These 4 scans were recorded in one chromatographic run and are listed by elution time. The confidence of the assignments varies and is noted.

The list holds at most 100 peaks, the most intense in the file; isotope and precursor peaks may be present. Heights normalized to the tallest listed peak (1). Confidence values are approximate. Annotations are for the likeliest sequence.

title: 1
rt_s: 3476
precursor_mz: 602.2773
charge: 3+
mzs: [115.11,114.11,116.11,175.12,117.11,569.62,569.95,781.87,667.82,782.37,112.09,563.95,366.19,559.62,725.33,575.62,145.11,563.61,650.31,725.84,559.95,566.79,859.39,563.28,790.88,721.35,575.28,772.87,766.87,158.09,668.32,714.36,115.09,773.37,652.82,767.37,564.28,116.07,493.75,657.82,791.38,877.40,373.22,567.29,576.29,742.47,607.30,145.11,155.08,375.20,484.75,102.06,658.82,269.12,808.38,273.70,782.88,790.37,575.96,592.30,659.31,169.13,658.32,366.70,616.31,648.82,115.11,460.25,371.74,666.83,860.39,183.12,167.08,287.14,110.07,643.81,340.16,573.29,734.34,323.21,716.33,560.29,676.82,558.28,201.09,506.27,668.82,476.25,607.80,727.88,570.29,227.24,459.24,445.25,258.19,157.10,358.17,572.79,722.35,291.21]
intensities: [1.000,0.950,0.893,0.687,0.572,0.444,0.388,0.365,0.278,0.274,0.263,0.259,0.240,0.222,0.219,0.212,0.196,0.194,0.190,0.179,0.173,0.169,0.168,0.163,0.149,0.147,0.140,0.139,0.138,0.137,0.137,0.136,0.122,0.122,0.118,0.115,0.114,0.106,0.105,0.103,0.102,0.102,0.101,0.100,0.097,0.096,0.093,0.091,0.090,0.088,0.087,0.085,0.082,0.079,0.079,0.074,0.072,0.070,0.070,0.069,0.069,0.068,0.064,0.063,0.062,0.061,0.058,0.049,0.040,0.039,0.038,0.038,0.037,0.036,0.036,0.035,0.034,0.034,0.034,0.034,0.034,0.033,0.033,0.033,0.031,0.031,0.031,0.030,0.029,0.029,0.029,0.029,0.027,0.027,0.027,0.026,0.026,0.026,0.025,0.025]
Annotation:
ion	m/z
y1	175.12
y3	375.20
y4	476.25
y5	563.28
y6	650.31
y7	721.35
y8	808.38
b1	258.19
b2	373.22
b3	460.25
b4	575.28
b5^2	366.19
y1-17	158.09
y2-17	287.14
y3-17	358.17
y8-18	790.37
y9-98	877.40
y11-98^2	566.79
y13-98^2	667.82
y14-98^2	725.33
b5-17	714.36
b8-98^2	493.75
b10-98^2	572.79
b11-98^2	616.31
b12-98^2	666.83
b14-98^2	766.87
parent-98^3	569.62
int. AE	201.09
immonium E	102.06
immonium R-17	112.09
intact tag	145.11
reporter	114.11
reporter	115.11
reporter	115.11
reporter	116.11
reporter	117.11
b5^2+i	366.70
y5+i	564.28
y11-98^2+i	567.29
parent-98^3+i	569.95
parent-98^3+2i	570.29
b10-98^2+i	573.29
y13-98^2+i	668.32
y13-98^2+2i	668.82
y7+i	722.35
y14-98^2+i	725.84
b14-98^2+i	767.37
Plausible peptides:
1. (+144.10)-LDSDRVS(+79.97)SASSTAER (confidence 0.70)
2. (+144.10)-LDSDRVSS(+79.97)ASSTAER (confidence 0.30)
Localization is not certain.
Source protein: Afadin (Afdn, Q9QZQ1) | Observed mass: 1803.810 Da

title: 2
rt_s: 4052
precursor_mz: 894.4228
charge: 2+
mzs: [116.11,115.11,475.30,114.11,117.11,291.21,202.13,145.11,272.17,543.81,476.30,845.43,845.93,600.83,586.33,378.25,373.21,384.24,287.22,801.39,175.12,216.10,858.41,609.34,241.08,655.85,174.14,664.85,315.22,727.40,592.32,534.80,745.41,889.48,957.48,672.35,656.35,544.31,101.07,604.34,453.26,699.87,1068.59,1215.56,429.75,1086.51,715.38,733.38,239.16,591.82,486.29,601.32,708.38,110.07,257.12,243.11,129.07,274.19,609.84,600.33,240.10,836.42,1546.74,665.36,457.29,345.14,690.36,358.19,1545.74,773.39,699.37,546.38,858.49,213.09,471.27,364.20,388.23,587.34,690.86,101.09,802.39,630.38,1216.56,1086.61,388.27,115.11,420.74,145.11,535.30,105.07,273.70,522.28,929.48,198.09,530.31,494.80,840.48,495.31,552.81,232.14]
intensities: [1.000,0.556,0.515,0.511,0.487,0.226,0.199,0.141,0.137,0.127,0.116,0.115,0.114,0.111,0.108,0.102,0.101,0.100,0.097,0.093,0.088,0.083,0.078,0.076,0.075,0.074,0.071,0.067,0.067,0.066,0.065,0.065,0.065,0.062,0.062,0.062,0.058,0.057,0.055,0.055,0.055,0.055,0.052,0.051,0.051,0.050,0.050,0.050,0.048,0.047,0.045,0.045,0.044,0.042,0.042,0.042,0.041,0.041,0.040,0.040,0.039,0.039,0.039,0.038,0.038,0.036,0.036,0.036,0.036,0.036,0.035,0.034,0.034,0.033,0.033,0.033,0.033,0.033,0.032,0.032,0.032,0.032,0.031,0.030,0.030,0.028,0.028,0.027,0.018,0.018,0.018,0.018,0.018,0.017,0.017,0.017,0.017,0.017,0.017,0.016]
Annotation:
ion	m/z
y1	291.21
y2	378.25
y3	475.30
y4	604.34
y5	733.38
y7	889.48
b1	202.13
b2	315.22
y1-17	274.19
y3-18	457.29
y4-18	586.33
y5-18	715.38
b3-98	384.24
b4-98	471.27
b6-98	672.35
b7-98	801.39
b8-98	858.41
b9-98	957.48
b10-98	1086.51
b11-98	1215.56
a1	174.14
a2	287.22
parent-98^2	845.43
intact tag	145.11
reporter	114.11
reporter	115.11
reporter	115.11
reporter	116.11
reporter	117.11
y3+i	476.30
y4-18+i	587.34
b7-98+i	802.39
parent-98^2+i	845.93
b11-98+i	1216.56
Plausible peptides:
1. (+144.10)-GIS(+79.97)SSNEGVEEPSK(+144.10) (confidence 0.75)
2. (+144.10)-GISS(+79.97)SNEGVEEPSK(+144.10) (confidence 0.15)
3. (+144.10)-GISSS(+79.97)NEGVEEPSK(+144.10) (confidence 0.05)
Localization is not certain.
Source protein: CDKN2A-interacting protein (Cdkn2aip, Q8BI72) | Observed mass: 1786.831 Da

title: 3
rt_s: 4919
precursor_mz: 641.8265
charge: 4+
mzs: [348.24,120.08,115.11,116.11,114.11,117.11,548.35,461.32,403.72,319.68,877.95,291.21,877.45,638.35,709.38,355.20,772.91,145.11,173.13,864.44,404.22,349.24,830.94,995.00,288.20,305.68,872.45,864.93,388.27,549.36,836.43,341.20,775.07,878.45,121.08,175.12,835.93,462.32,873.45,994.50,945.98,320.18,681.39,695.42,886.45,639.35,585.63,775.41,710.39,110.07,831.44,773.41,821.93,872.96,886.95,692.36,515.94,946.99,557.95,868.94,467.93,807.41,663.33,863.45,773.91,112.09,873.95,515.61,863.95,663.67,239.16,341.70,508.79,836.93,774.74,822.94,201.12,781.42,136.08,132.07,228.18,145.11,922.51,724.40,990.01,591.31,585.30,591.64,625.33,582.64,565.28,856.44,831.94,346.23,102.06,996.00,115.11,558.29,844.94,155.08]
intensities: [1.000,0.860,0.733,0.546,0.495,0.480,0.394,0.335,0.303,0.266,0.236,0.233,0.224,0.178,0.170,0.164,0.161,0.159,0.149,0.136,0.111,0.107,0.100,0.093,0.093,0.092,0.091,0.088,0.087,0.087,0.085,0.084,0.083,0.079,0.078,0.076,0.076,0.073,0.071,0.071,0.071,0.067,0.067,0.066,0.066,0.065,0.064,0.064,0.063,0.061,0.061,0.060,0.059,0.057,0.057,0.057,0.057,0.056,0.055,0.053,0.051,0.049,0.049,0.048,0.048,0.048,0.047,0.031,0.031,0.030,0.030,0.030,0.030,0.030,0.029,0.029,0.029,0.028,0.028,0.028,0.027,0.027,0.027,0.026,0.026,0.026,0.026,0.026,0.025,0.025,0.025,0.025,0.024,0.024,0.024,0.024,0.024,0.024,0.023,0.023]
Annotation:
ion	m/z
y1	291.21
y2	348.24
y3	461.32
y4	548.35
y5	695.42
b4	638.35
b4^2	319.68
b5	709.38
b5^2	355.20
b6^2	403.72
b8^2	508.79
b12^2	772.91
b12^3	515.61
y8-98	922.51
y14-98^2	830.94
b5-17	692.36
b13-98^2	807.41
b14-98^2	835.93
a5	681.39
int. SL-28	173.13
int. SL	201.12
immonium E	102.06
immonium H	110.07
immonium R-17	112.09
immonium F	120.08
intact tag	145.11
reporter	114.11
reporter	115.11
reporter	115.11
reporter	116.11
reporter	117.11
immonium F+i	121.08
b4^2+i	320.18
y2+i	349.24
b6^2+i	404.22
y3+i	462.32
b12^3+i	515.94
y4+i	549.36
b4+i	639.35
b5+i	710.39
b12^2+i	773.41
b12^2+2i	773.91
y14-98^2+i	831.44
y14-98^2+2i	831.94
b14-98^2+i	836.43
b14-98^2+2i	836.93
Plausible peptides:
1. (+144.10)-HRAEAPPLQREDS(+79.97)GTFSLGK(+144.10) (confidence 0.95)
Modifications: an iTRAQ 4-plex tag on the N-terminus, phosphorylation on S13 and an iTRAQ 4-plex tag on K20 | Molecular formula: C102[13C]6H175N32[15N]2O36P | Bonds covered: 10 of 19 | Source protein: Interferon-inducible double-stranded RNA-dependent protein kinase activator A (Prkra, Q9WTX2) | Observed mass: 2563.277 Da | Residues the ladder does not order: H1-E4, P7-L8, Q9-D12, S13-T15

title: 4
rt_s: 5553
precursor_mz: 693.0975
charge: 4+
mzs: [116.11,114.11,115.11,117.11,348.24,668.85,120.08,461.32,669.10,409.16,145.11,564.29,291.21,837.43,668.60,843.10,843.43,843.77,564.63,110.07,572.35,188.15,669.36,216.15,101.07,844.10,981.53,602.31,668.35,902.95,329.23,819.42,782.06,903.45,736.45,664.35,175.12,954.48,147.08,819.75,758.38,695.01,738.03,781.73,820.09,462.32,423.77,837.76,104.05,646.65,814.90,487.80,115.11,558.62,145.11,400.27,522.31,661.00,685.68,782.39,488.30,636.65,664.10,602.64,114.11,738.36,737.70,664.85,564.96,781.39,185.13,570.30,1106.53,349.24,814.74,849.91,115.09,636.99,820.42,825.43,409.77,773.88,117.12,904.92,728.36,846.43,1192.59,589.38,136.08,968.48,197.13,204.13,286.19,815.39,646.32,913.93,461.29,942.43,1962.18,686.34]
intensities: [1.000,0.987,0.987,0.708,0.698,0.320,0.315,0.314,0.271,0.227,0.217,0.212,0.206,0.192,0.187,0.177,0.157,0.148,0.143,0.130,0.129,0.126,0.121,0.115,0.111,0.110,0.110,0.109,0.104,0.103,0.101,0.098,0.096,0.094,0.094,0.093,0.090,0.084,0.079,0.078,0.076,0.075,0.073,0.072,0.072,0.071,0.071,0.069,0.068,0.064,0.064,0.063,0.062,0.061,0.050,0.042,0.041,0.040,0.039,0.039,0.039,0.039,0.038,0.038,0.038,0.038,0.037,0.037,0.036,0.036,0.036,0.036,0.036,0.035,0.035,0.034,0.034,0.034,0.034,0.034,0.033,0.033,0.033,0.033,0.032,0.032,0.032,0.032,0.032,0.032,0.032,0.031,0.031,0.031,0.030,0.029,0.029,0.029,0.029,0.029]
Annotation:
ion	m/z
y1	291.21
y2	348.24
y3	461.32
y4	589.38
y5	736.45
y7	981.53
y13^2	814.90
b1	216.15
b2	329.23
b3	400.27
b6^2	423.77
b7^2	487.80
y4-17	572.35
b8-98^2	522.31
b15-98^2	902.95
b16-98^2	968.48
a1	188.15
parent-98^4	668.60
int. LA	185.13
int. SK(+144.10)Q	488.30
immonium Q	101.07
immonium M	104.05
immonium F	120.08
intact tag	145.11
reporter	114.11
reporter	114.11
reporter	115.11
reporter	115.11
reporter	116.11
reporter	117.11
reporter	117.12
y2+i	349.24
y3+i	462.32
parent-98^4+i	668.85
parent-98^4+2i	669.10
parent-98^4+3i	669.36
y13^2+i	815.39
b15-98^2+i	903.45
Plausible peptides:
1. (+144.10)-ALASSK(+144.10)QS(+79.97)SSSRDDNMFQIGK(+144.10) (confidence 0.90)
Modifications: an iTRAQ 4-plex tag on the N-terminus, an iTRAQ 4-plex tag on K6, phosphorylation on S8 and an iTRAQ 4-plex tag on K21 | Molecular formula: C104[13C]9H190N32[15N]3O41PS | Bonds covered: 12 of 20 | Source protein: Activated RNA polymerase II transcriptional coactivator p15 (Sub1, P11031) | Observed mass: 2768.361 Da | Residues the ladder does not order: S4-K6, S9-D14, N15-M16

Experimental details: Sample: Mus musculus. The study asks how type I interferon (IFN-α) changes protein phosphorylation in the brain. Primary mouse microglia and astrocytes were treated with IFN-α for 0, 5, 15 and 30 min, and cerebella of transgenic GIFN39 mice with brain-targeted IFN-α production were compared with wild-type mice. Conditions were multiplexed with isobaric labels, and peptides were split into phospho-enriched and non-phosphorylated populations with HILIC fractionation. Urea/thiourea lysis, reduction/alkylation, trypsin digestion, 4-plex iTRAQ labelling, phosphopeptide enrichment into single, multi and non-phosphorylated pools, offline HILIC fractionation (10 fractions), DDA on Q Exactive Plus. Protease for the digest: trypsin.